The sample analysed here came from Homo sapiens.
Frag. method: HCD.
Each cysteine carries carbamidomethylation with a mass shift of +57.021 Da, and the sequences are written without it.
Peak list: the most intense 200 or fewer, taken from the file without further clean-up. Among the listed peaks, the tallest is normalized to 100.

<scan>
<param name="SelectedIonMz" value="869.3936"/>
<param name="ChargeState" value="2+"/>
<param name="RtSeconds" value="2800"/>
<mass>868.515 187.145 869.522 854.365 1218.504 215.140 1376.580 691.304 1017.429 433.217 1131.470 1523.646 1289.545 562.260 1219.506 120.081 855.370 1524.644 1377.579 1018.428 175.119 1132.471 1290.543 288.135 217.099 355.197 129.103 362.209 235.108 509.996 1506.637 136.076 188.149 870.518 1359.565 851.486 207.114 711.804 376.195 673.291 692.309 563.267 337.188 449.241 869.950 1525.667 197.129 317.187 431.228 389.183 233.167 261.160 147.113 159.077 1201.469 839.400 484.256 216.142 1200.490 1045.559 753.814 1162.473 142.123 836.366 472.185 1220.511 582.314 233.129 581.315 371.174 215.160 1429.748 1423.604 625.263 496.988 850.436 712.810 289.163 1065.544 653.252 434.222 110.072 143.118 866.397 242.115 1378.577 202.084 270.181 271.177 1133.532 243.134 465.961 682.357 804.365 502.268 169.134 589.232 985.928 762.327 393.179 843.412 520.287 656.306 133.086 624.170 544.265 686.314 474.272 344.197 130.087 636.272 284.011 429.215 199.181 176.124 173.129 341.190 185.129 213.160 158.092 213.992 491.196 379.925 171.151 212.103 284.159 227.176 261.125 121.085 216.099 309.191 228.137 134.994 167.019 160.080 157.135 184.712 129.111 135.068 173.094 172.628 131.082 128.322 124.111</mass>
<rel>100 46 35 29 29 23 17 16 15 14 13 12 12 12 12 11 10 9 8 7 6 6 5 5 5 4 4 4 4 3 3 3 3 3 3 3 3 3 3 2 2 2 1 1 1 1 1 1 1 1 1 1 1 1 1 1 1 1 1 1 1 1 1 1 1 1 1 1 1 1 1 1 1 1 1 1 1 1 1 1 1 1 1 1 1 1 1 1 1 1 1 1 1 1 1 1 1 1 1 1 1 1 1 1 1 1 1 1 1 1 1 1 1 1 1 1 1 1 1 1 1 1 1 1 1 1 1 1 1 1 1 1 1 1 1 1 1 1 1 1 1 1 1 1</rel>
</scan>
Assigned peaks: 175.119 is y1 | 289.163 is y2 | 376.195 is y3 | 433.217 is y4 | 562.260 is y5 | 691.304 is y6 | 854.365 is y7 | 1017.429 is y8 | 1131.470 is y9 | 1218.504 is y10 | 1289.545 is y11 | 1376.580 is y12 | 1523.646 is y13 | 762.327 is y13^2 | 215.140 is b2 | 362.209 is b3 | 449.241 is b4 | 158.092 is y1-NH3 | 673.291 is y6-H2O | 1200.490 is y10-H2O | 636.272 is y11-H2O^2 | 753.814 is y13-NH3^2 | 197.129 is b2-H2O | 344.197 is b3-H2O | 431.228 is b4-H2O | 502.268 is b5-H2O | 187.145 is a2 | 131.082 is int SA-CO | 159.077 is int SA | 202.084 is int SN | 207.114 is int FS-CO | 217.099 is int FS-H2O | 233.167 is int IF-CO | 235.108 is int FS | 261.160 is int IF | 393.179 is int FSAS | 120.081 is imm(F) | 136.076 is imm(Y) | 121.085 is imm(F) M+1 | 176.124 is y1 M+1 | 188.149 is a2 M+1 | 216.142 is b2 M+1 | 434.222 is y4 M+1 | 563.267 is y5 M+1 | 692.309 is y6 M+1 | 855.370 is y7 M+1 | 1018.428 is y8 M+1 | 1132.471 is y9 M+1 | 1219.506 is y10 M+1 | 1220.511 is y10 M+2 | 1290.543 is y11 M+1 | 1377.579 is y12 M+1 | 1378.577 is y12 M+2 | 1524.644 is y13 M+1
Assignment: TIFSASNYYEEGSNR, 99%
PTMs: none
Formula: C75H108N20O28
Theoretical neutral mass: 1736.7642 Da
Mass error: +4.9 ppm
Intensity explained: 61%
Bond coverage: 13 of 14
Source protein: Serine/threonine-protein phosphatase with EF-hands 1 (PPEF1, O14829)
Location: 420-434
Observed mass: 1736.773 Da
Order taken from the database: T1-I2